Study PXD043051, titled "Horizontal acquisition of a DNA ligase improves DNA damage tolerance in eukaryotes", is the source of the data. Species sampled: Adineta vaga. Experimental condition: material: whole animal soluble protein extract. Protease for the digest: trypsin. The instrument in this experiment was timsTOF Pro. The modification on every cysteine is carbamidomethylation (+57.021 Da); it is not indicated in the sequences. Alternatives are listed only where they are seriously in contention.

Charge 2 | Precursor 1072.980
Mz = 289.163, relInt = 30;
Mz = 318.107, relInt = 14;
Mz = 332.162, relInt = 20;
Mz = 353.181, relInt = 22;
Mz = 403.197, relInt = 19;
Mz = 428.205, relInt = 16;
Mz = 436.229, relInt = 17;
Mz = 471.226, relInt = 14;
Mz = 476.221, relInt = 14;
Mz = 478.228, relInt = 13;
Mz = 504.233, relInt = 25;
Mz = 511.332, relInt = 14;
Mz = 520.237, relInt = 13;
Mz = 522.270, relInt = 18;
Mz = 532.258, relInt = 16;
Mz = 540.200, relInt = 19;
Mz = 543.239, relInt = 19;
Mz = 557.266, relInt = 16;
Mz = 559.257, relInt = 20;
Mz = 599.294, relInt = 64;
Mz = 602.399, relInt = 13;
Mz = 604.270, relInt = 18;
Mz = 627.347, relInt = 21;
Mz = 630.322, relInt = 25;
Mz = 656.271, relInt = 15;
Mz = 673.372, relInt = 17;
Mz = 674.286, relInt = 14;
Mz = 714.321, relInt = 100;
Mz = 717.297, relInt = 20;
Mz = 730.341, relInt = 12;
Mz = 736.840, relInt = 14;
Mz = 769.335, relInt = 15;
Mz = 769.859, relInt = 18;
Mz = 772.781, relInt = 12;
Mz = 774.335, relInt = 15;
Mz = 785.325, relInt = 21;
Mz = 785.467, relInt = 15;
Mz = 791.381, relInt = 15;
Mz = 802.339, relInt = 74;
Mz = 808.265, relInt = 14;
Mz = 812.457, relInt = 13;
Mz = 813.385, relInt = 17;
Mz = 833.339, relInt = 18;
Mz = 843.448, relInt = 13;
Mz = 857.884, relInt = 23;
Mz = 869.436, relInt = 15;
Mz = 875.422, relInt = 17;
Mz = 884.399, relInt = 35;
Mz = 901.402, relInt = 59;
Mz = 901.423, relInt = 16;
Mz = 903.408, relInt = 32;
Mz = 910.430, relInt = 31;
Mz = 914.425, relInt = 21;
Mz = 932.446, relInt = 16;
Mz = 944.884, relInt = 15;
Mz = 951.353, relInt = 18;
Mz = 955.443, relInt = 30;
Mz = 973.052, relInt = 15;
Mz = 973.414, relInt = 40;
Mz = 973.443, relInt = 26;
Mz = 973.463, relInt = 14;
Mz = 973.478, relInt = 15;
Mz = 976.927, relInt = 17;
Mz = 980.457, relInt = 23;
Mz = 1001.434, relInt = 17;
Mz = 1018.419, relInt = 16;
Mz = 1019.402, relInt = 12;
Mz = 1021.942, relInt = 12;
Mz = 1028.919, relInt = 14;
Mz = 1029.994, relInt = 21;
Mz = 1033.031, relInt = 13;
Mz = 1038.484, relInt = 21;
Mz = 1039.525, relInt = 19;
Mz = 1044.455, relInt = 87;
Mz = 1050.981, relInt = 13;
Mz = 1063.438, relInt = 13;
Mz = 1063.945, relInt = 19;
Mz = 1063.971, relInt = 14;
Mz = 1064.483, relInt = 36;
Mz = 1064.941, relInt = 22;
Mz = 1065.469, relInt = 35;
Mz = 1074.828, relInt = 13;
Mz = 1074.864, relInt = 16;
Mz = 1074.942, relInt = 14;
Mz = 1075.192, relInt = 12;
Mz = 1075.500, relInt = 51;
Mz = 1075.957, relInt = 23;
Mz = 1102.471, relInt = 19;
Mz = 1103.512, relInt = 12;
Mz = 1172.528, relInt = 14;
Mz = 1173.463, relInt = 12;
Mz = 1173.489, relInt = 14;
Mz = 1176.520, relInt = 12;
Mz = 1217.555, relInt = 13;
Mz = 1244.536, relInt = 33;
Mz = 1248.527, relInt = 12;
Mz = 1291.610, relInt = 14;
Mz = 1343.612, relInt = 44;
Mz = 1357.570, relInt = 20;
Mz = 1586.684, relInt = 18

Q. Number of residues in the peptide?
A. 18 amino acid residues.

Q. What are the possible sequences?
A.
- MGEIQDQVAEACVDYFNR [high, 99%]

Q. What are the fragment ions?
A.
289.16  y2
318.11  b3
436.23  y3
559.26  b5
599.29  y4
656.27  b6-18
674.29  b6
714.32  y5
785.33  b7-17
802.34  b7
813.39  y6
857.88  y14^2
884.40  b8-17
901.40  b8
914.43  y15^2
973.41  y7
1044.46  y8
1063.97  p-18^2
1172.53  b11
1173.49  y9
1244.54  y10
1343.61  y11
1586.68  y13

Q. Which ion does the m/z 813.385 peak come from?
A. The m/z 813.385 peak is y6, meaning the last 6 residues (VDYFNR), charge 1+.

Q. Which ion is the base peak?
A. Ion: y5. m/z: 714.321. Corresponds to the last 5 residues (DYFNR), charge 1+.